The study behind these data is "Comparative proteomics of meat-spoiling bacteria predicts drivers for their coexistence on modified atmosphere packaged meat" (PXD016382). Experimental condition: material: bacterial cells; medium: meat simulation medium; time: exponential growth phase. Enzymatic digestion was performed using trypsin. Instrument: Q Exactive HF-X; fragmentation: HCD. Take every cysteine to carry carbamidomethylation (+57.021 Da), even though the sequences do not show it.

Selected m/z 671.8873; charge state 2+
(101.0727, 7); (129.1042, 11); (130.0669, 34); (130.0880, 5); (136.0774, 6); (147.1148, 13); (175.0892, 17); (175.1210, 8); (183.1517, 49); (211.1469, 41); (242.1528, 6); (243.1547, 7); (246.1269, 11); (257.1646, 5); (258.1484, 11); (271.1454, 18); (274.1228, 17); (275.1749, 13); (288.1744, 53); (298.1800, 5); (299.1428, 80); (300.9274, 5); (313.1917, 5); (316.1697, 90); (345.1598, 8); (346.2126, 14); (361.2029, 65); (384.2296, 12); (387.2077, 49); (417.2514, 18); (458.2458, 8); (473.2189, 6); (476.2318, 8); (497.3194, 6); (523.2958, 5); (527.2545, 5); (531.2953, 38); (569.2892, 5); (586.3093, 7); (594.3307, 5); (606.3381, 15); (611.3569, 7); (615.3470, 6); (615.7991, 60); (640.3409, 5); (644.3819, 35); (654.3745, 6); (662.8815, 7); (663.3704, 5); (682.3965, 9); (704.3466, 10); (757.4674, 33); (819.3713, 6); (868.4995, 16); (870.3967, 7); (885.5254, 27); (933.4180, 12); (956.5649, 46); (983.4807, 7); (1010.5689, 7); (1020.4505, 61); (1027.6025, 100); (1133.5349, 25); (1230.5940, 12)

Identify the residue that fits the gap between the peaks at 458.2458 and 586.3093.
The spacing comes out at 128.0635. That corresponds to glutamine (Q), residue mass 128.0586.

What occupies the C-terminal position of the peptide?
Lysine, symbol K.

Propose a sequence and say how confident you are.
LW(+15.99)AAQLINAAQK
How sure: 90%

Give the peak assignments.
y10 1027.6025
b2 316.1697
a2 288.1744
b3 387.2077
y9 956.5649
y5 531.2953
y6 644.3819
y7 757.4674
y8 885.5254
int. AAQ 271.1454
y4 417.2514
int. W(+15.99)A 274.1228
y8-NH3 868.4995
y3 346.2126
y2 275.1749
y1 147.1148
int. AAQL 384.2296
y2-NH3 258.1484
int. W(+15.99)A-CO 246.1269
y1-H2O 129.1042
int. W(+15.99)AA 345.1598
b4 458.2458
y10-NH3 1010.5689
precursor-H2O^2 662.8815
b5 586.3093
imm(Q) 101.0727
int. QL 242.1528
y11^2 615.3470
int. W(+15.99)AAQ 473.2189
precursor-NH3^2 663.3704
y1-NH3 130.0880
y2-H2O 257.1646
int. AQL 313.1917

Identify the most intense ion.
m/z 1027.6025: y10, the last 10 residues (AAQLINAAQK), charge 1+.

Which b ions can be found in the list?
b2, b3, b4 and b5.

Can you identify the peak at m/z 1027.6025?
The ion at m/z 1027.6025 is y10, corresponding to the last 10 residues (AAQLINAAQK), charge 1+.